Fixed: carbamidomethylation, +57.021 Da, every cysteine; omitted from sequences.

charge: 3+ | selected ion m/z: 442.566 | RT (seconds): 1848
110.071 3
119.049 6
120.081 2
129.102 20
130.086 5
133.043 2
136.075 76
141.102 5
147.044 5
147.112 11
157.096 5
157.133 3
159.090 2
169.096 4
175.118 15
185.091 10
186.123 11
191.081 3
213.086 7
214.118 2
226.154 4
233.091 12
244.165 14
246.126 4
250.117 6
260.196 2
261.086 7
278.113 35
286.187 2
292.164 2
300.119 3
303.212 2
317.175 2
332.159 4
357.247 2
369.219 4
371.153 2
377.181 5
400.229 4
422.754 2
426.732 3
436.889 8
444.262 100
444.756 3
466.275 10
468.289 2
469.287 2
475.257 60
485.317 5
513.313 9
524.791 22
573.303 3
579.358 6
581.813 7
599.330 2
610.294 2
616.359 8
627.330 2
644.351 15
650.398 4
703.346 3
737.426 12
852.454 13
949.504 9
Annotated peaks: y1 = 175.118 | y2 = 303.212 | y3 = 466.275 | y4 = 579.358 | y5 = 650.398 | y6 = 737.426 | y6^2+ = 369.219 | y7 = 852.454 | y7^2+ = 426.732 | y8 = 949.504 | y8^2+ = 475.257 | y8^3+ = 317.175 | y9^2+ = 524.791 | y10^2+ = 581.813 | b2 = 278.113 | b3 = 377.181 | y2-NH3 = 286.187 | y10-NH3^2+ = 573.303 | b2-NH3 = 261.086 | a2 = 250.117 | precursor-NH3^3+ = 436.889 | internal PN[+0.9840]-CO = 185.091 | internal NV-CO = 186.123 | internal PN[+0.9840] = 213.086 | internal NV = 214.118 | internal YK = 292.164 | internal PN[+0.9840]S = 300.119 | internal PN[+0.9840]SA = 371.153 | imm Y = 136.075
Potential peptides:
  YNVPN[+0.9840]SAIYKR, probability 99%
Modified residues: deamidation on N5
Order taken from the database: none

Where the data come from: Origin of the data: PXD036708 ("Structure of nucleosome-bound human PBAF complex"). Organism(s): Homo sapiens. Experimental condition: strain: Expi293F; material: purified recombinant PBAF complex bound to acetylated nucleosome; treatment: DSS cross-linking with ADP-BeF3. The protein sample was treated with trypsin for digestion. Instrument and fragmentation method: Q Exactive, HCD.